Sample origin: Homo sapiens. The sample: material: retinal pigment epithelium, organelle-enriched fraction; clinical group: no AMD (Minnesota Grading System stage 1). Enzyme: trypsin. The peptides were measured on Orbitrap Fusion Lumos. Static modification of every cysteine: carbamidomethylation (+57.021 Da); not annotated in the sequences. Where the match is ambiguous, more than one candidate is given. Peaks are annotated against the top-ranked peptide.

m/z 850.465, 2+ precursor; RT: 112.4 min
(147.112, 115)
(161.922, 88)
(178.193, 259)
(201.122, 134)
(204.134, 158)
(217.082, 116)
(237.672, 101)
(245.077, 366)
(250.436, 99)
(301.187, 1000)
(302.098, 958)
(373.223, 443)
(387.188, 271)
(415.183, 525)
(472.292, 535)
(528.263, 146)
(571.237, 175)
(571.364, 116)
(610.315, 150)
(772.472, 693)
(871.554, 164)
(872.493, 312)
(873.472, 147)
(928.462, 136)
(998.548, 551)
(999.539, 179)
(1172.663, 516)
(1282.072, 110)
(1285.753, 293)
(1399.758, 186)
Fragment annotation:
147.112 → y(1) +K
204.134 → y(2) +G
301.187 → y(3) +P
772.472 → y(7)
1172.663 → y(11)
1285.753 → y(12) +L
245.077 → b(2) +DE
302.098 → b(3) +G
415.183 → b(4) +L
528.263 → b(5) +L
928.462 → b(9)
1399.758 → b(13)
217.082 → a(2)
387.188 → a(4)
201.122 → int(LS)
373.223 → int(PFK)
472.292 → int(VPFK)
Likeliest peptide: DEGLLSDVVPFKVPGK [high]
Formula: C78H126N18O24
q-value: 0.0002
Taxon: Homo sapiens
Peptide ends: one end was not made by the enzyme
Residues the ladder does not order: D1-E2, S6-V9, P10-V13